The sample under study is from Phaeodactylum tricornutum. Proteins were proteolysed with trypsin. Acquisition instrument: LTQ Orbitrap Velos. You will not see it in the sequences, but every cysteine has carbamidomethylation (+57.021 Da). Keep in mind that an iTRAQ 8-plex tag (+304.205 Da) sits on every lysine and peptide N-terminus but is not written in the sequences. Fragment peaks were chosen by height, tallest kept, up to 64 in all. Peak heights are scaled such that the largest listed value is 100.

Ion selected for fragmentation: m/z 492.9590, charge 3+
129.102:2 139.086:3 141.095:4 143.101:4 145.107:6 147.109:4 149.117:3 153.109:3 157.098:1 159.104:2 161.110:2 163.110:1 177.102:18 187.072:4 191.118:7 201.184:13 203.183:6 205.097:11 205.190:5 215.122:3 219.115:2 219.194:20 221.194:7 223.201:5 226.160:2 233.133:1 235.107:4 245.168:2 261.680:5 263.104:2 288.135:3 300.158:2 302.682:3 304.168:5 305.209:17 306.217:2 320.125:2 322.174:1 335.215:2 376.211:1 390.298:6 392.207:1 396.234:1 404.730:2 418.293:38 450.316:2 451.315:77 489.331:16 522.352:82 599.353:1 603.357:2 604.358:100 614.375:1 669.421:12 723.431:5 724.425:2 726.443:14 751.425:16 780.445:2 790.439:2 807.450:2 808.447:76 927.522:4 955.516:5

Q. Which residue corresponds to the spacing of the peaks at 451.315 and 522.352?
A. The step is 71.037; alanine (A) has residue mass 71.037 and matches it.

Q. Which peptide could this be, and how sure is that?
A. IADFGFAK
Match probability: 0.95

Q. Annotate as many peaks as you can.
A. y1 (451.32); y1++ (226.16); y2 (522.35); y2++ (261.68); y3 (669.42); y3++ (335.22); y4 (726.44); b1 (418.29); b2 (489.33); b3 (604.36); b4 (751.43); b5 (808.45); b6 (955.52); b5-H2O (790.44); a1 (390.30); a4 (723.43); a6 (927.52); internal FG-CO (177.10); internal AD (187.07); internal FG (205.10); internal DFG (320.13); whole tag (305.21)

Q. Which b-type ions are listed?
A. b1, b2, b3, b4, b5 and b6.

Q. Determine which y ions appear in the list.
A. y1, y2, y3 and y4.

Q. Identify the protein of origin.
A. non-specific serine/threonine protein kinase (PTTT1_LOCUS46726, A0A8J9X970), residues 149 to 156 (other genes whose proteins hold it: 1).

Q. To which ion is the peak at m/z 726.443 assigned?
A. At m/z 726.443 the ion is y4, which denotes the last 4 residues (GFAK), charge 1+.